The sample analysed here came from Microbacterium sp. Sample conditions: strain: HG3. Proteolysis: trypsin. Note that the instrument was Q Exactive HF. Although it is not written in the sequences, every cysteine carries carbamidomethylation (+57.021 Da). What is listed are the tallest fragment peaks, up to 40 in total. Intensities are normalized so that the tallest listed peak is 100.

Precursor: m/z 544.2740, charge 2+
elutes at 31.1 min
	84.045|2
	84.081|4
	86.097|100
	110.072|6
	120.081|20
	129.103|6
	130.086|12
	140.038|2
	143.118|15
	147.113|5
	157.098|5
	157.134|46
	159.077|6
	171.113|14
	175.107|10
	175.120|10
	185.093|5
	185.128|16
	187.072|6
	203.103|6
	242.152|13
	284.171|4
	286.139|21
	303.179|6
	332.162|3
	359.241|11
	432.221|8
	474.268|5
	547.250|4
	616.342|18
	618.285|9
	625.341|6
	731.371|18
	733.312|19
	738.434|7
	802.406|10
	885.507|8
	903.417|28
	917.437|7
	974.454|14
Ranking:
#1 LGDADAADLAR (0.99)
Modified residues: none | Chemical formula: C44H74N14O18 | Calculated mass: 1086.5306 Da | Mass error: +2.7 ppm | Matched intensity: 61% | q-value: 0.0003 | Neutral mass: 1086.533 Da | Order taken from the database: L9-A10
Peak labels:
- Imm-L/I, 86.10
- a2+, 143.12
- internal LA-CO, 157.13
- internal DA-CO, 159.08
- b2+, 171.11
- y1+, 175.12
- internal LA, 185.13
- internal DA, 187.07
- b3+, 286.14
- y3+, 359.24
- y4+, 474.27
- y6+, 616.34
- y7+, 731.37
- y8+, 802.41
- y9+, 917.44
- y10+, 974.45